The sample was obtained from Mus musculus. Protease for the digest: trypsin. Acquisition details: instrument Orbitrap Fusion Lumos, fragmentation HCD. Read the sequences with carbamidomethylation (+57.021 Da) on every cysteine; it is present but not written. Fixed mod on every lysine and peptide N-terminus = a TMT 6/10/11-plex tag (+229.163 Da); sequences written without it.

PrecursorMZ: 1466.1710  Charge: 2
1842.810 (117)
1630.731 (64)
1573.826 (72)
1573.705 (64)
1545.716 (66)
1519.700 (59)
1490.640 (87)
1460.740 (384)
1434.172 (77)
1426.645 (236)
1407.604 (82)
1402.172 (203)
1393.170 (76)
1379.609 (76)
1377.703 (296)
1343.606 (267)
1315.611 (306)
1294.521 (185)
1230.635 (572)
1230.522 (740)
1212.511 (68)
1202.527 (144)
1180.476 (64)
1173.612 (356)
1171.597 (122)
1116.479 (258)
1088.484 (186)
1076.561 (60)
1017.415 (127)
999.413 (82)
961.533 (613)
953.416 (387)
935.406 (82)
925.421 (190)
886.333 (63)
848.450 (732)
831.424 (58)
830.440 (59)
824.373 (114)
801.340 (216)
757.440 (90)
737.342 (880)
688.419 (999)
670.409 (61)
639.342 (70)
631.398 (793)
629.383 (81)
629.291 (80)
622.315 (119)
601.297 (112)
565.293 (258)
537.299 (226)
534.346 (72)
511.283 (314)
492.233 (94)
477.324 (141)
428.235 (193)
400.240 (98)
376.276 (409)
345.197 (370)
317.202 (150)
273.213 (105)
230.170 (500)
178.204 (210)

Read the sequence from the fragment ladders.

Charge 2+ and m/z 1466.1710 put the neutral mass of the precursor at 2930.327 Da.

We read the y series from the C-terminus, starting from water plus a proton (19.018):
y1 376.276: +357.258 = K(+229.16)
y2 477.324: +101.048 = T
y3 534.346: +57.022 = G
y4 631.398: +97.052 = P
y5 688.419: +57.021 = G
y6 848.450: +160.031 = C(+57.02)
y7 961.533: +113.083 = L/I
y8 1076.561: +115.028 = D
y9 1173.612: +97.051 = P
y10 1230.635: +57.023 = G
y11 1377.703: +147.068 = F
The whole peptide (MH+) lies 1553.63 above the last y ion, matching unidentified residues

b series from the N-terminal end, starting value H+ (1.007):
b1 345.197: +344.190 = D with the terminal +229.16
b2 492.233: +147.036 = M(+15.99)
b3 629.291: +137.058 = H
b5 801.340: +172.049 = a gap consistent with D + G
b7 1017.415: +216.075 = a gap consistent with D + T, or E + S
b8 1180.476: +163.061 = Y
b9 1294.521: +114.045 = N
b10 1407.604: +113.083 = L/I

b 1407.604 plus y 1377.703 differs from the neutral mass plus two protons by 147.04 = M(+15.99)

These steps get as far as DM(+15.99)H[gap 172.049][gap 216.075]YNLM(+15.99)FGPDLCGPGTK, leaving the gaps open. Mass does not tell L from I, so L stands for either.

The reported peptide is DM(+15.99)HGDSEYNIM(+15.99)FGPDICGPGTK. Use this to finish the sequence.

GD weighs 172.048, for the gap of 172.049.
SE weighs 216.075, for the gap of 216.075.
Calculated mass 2930.329 Da; observed 2930.327 Da.

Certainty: firm
Fragment matches: tag ion 230.17, a1 317.20, b1 345.20, y1 376.28, b2-CH4SO 428.24, y2 477.32, b2 492.23, y3 534.35, b3-CH4SO 565.29, a3 601.30, b4-CH4SO 622.32, b3 629.29, y4 631.40, y5-H2O 670.41, y5 688.42, b5-CH4SO 737.34, b5 801.34, b6-CH4SO 824.37, y6-H2O 830.44, y6-NH3 831.42, y6 848.45, b7-CH4SO 953.42, y7 961.53, b7-H2O 999.41, b7 1017.42, y8 1076.56, b8-CH4SO 1116.48, y9 1173.61, b8 1180.48, b9-CH4SO 1230.52, y10 1230.64, b9 1294.52, b10-CH4SO 1343.61, y11 1377.70, a10 1379.61, b10 1407.60, parent-CH4SO++ 1434.17, y12-CH4SO 1460.74, b11-CH4SO 1490.64, y13-CH4SO 1573.83